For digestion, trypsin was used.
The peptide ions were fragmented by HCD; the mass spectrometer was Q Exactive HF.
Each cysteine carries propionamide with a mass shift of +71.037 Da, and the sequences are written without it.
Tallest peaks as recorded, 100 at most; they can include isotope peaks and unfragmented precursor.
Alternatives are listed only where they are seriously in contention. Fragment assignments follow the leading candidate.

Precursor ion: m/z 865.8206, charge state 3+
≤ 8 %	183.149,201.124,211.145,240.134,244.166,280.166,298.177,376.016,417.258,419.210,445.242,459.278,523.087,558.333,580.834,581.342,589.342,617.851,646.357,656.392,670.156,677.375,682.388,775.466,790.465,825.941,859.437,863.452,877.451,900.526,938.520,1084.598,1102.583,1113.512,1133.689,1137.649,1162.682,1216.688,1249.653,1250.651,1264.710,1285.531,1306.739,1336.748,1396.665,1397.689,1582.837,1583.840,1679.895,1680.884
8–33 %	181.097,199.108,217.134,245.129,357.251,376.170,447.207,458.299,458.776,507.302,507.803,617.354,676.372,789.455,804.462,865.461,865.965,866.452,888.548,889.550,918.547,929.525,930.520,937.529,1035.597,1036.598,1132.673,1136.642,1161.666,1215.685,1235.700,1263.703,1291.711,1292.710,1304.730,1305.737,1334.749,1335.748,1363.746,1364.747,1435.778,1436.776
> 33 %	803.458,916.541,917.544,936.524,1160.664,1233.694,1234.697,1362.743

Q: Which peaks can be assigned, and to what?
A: 181.097 is PT-H2O internal, 183.149 is LP-CO internal, 199.108 is PT internal, 201.124 is TV internal, 211.145 is LP internal, 217.134 is PF-CO internal, 240.134 is PAA internal, 245.129 is PF internal, 280.166 is PTV-H2O internal, 298.177 is PTV internal, 357.251 is y3, 376.170 is PFM internal, 417.258 is b3, 447.207 is PFMA internal, 458.299 is y4, 458.776 is b8^2, 459.278 is b8^2+i, 507.302 is b9^2, 507.803 is b9^2+i, 558.333 is PTVFL internal, 580.834 is b10^2, 589.342 is y5, 617.354 is y11^2, 617.851 is y11^2+i, 646.357 is b11^2, 656.392 is b6, 676.372 is y6, 677.375 is y6+i, 775.466 is a7, 789.455 is y7, 790.465 is y7+i, 803.458 is b7, 804.462 is b7+i, 888.548 is a8, 889.550 is a8+i, 916.541 is b8, 917.544 is b8+i, 918.547 is b8+2i, 936.524 is y8, 937.529 is y8+i, 1035.597 is y9, 1036.598 is y9+i, 1132.673 is a10, 1136.642 is y10, 1137.649 is y10+i, 1160.664 is b10, 1161.666 is b10+i, 1215.685 is y11-H2O, 1216.688 is y11-H2O+i, 1233.694 is y11, 1234.697 is y11+i, 1235.700 is y11+2i, 1263.703 is a11, 1264.710 is a11+i, 1291.711 is b11, 1292.710 is b11+i, 1304.730 is y12, 1305.737 is y12+i, 1306.739 is y12+2i, 1334.749 is a12, 1335.748 is a12+i, 1336.748 is a12+2i, 1362.743 is b12, 1363.746 is b12+i, 1364.747 is b12+2i, 1435.778 is y13, 1436.776 is y13+i, 1582.837 is y14, 1583.840 is y14+i, 1679.895 is y15, 1680.884 is y15+i

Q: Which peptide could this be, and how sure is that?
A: LFRPAAFLPFMAPTVFLSMTPLK (high, 99%)

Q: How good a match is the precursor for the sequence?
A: Expected m/z 865.8125; deviation +9.3 ppm.